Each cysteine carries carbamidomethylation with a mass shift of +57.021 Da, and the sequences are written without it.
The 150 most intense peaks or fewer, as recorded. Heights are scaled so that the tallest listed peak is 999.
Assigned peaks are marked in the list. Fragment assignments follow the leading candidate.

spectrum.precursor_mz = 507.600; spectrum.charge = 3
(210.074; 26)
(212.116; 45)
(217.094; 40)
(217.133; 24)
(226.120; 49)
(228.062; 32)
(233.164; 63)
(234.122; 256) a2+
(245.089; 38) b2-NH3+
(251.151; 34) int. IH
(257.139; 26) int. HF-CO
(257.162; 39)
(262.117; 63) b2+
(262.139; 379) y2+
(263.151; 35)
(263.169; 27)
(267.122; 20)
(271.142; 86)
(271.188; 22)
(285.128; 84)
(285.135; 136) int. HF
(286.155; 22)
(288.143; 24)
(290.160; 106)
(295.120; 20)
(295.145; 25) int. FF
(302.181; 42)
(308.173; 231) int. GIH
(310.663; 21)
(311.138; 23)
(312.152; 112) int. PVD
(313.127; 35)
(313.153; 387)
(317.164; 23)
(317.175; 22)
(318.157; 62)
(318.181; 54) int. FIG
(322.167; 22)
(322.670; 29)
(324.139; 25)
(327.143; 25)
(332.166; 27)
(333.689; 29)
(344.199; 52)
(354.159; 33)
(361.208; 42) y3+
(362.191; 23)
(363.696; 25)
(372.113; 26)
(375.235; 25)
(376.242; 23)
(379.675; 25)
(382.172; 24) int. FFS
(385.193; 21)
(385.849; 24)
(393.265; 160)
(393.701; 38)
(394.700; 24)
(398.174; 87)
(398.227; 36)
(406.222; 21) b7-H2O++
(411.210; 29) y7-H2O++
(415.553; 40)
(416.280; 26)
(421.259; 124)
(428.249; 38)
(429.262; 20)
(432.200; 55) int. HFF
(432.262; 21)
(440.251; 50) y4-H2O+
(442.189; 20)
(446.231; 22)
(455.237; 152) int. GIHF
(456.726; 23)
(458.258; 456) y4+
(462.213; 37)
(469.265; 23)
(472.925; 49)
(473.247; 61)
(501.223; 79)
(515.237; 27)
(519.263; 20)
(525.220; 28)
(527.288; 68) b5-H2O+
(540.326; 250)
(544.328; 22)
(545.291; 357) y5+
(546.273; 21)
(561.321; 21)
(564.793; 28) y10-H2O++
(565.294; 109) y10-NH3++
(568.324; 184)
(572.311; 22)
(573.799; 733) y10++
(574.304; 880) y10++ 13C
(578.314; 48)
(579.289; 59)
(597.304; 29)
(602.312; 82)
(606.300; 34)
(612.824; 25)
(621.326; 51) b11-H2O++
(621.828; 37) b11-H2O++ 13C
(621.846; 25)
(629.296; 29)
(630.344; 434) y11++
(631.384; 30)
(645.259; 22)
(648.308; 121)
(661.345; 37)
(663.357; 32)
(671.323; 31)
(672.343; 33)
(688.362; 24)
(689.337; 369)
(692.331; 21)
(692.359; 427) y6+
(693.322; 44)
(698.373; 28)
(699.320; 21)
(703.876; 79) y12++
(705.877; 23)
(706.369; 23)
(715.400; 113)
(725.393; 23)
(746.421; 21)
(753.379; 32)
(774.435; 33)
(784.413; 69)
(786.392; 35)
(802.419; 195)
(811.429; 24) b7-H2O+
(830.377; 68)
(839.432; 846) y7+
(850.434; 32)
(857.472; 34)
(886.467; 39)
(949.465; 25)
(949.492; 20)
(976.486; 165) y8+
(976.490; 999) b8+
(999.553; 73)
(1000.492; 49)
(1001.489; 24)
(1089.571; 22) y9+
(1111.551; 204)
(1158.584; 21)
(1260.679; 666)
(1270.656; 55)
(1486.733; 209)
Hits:
#1 NFIGIHFFSPVDK (very strong)
Calculated mass: 1519.7823 Da; Matched intensity: 53%; Backbone bonds with an ion: 11 of 12; Source protein: Multifunctional fatty acid oxidation complex subunit alpha FadJ (CCNA_00074, A0A0H3C4F3); Order taken from the database: D12-K13

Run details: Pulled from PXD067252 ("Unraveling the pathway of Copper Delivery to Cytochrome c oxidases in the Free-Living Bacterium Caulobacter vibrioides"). Taxonomy: Caulobacter vibrioides NA1000. Recorded for this sample: strain: NA1000; material: whole cells. Enzymatic digestion was performed using trypsin. The data come from timsTOF Pro.